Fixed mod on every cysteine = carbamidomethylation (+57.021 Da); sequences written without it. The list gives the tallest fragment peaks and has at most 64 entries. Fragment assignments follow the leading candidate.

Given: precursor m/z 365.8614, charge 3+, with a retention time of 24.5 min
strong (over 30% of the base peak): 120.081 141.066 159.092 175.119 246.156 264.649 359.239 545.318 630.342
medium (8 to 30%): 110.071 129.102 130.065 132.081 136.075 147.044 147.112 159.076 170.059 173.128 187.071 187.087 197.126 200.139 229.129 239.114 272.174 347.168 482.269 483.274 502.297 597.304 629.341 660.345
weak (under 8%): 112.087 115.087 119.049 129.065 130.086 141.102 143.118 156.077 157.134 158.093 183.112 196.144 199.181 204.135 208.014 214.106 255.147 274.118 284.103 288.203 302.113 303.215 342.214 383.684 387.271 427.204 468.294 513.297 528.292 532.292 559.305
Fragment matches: 159.092: imm W | 175.119: y1 | 110.071: imm H | 597.304: y5 | 158.093: y1-NH3 | 427.204: y3 | 112.087: imm R-NH3 | 383.684: y6-NH3++ | 214.106: y3++
Rank 1: QIAWGLHDR
Certainty: fair
Competing matches: none close

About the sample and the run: Peptides were produced with trypsin as the protease. Tandem mass spectra were obtained on Q Exactive by means of HCD fragmentation.